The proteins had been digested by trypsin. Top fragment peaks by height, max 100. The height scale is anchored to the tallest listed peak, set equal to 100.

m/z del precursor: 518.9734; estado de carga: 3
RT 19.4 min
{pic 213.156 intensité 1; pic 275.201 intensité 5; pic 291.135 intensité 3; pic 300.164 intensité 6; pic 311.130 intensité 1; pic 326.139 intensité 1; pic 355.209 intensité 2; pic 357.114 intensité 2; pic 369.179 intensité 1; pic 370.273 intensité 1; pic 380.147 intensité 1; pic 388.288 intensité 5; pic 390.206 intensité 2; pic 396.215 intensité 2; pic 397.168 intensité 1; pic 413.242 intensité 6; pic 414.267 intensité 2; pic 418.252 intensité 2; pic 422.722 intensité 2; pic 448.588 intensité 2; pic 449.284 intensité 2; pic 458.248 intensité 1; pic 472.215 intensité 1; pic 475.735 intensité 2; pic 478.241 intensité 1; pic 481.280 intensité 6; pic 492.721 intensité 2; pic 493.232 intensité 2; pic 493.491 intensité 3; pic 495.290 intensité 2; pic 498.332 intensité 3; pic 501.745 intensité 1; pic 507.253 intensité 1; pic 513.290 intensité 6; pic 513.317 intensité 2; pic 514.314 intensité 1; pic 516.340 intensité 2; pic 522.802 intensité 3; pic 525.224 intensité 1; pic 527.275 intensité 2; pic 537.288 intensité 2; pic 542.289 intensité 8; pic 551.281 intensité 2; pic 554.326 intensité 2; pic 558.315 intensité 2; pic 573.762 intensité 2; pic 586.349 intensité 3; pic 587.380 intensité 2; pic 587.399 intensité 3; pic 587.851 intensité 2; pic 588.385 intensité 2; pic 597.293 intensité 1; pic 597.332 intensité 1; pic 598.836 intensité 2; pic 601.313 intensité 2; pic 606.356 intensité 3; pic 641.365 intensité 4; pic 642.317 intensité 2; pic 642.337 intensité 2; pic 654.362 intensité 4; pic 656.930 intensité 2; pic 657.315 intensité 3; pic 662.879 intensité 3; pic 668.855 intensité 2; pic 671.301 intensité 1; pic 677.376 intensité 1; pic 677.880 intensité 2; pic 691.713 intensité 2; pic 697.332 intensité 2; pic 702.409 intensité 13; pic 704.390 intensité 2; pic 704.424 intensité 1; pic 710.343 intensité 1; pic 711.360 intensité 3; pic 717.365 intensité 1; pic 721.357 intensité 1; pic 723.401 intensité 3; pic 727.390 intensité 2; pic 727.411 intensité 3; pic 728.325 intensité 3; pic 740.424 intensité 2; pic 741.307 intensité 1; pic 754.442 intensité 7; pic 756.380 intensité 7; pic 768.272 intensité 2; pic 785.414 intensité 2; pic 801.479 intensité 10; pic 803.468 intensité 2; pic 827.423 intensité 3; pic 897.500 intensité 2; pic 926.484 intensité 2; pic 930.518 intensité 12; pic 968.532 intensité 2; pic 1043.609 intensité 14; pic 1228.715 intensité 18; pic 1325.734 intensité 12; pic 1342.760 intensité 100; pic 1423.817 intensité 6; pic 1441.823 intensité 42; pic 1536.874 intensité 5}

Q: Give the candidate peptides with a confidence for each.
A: LVNGKIEVDAQLKK
Certainty: 99%
Competing matches: none

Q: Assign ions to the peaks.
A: {"y2": 275.201, "y3": 388.288, "y4": 516.340, "y5": 587.380, "y6": 702.409, "y7": 801.479, "y8": 930.518, "y9": 1043.609, "y10^2": 586.349, "y11": 1228.715, "y12": 1342.760, "y13": 1441.823, "y13^3": 481.280, "b2": 213.156, "b7": 754.442, "b9": 968.532, "y4-H2O": 498.332, "y11-NH3^2": 606.356, "y12-NH3": 1325.734, "y12-H2O^2": 662.879, "y13-H2O": 1423.817, "b5-NH3": 495.290, "b8-H2O^2": 418.252, "p-NH3^3": 513.290, "int. NGK": 300.164}